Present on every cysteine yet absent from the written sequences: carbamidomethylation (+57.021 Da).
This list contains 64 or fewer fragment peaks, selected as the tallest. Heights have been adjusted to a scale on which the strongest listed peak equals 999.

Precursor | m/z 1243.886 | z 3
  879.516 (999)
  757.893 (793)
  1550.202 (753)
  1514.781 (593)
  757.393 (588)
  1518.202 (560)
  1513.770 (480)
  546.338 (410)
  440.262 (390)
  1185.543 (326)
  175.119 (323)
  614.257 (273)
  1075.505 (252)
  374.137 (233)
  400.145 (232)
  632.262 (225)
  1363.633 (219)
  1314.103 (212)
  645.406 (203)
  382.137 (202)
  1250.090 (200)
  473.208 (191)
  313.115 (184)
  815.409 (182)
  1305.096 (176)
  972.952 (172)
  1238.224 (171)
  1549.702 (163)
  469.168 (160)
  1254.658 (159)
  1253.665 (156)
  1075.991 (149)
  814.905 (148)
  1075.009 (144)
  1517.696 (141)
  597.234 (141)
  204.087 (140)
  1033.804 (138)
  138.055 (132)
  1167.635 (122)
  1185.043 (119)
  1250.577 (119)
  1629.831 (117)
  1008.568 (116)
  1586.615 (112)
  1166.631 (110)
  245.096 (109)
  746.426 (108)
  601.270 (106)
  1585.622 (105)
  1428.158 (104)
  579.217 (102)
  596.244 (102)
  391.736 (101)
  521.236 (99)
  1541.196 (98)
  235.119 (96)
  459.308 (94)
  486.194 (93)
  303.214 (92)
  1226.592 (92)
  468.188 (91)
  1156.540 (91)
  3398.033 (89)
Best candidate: QGSGSSQPM[Oxidation]EVQEGYGFGSGDDPYSSAEPHVSGVKR
ID confidence: probable, 90%
Calculated monoisotopic mass: 3728.6285 Da; Explained intensity: 69%; Bond coverage: 17 of 35; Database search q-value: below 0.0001; Source protein: Transcription intermediary factor 1-beta (TRIM28, Q13263); Position in protein: 435-470; Measured neutral mass: 3728.636 Da; Order not shown by the fragments: Q1-Q7, P8-E13, G16-F17, G18-D21, P23-Y24, S26-A27, G33-V34
Peak annotations:
175.119 → y1+
235.119 → internal PH
245.096 → internal PM[Oxidation]
303.214 → y2+
313.115 → b4-NH3+
374.137 → internal PM[Oxidation]E
391.736 → y7++
400.145 → b5-NH3+
440.262 → y8++
459.308 → y4+
473.208 → internal PM[Oxidation]EV
486.194 → b6-H2O+
546.338 → y5+
601.270 → internal PM[Oxidation]EVQ
614.257 → b7-H2O+
632.262 → b7+
645.406 → y6+
757.393 → y14++
757.893 → y14++ iso1
814.905 → y15++
815.409 → y15++ iso1
879.516 → y8+
972.952 → y19++
1008.568 → y9+
1075.009 → y21++
1075.505 → y21++ iso1
1156.540 → y22++
1166.631 → y11+
1167.635 → y11+ iso1
1185.043 → y23++
1185.543 → y23++ iso1
1238.224 → prec-NH3+++
1253.665 → y12+
1254.658 → y12+ iso1
1305.096 → y25-NH3++
1513.770 → y14+
1514.781 → y14+ iso1
1517.696 → y29-CH4SO++
1541.196 → y29-NH3++
1549.702 → y29++

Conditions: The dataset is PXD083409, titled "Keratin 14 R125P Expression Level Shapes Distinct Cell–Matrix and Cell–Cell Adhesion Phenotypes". Species sampled: Homo sapiens. Recorded for this sample: material: integrin adhesion complexes from keratinocytes; time: 72 h culture; extract: DTBP-crosslinked integrin adhesion complex isolation, in-gel trypsin digestion. The peptides result from digestion with trypsin. Instrument for these spectra: Q Exactive HF.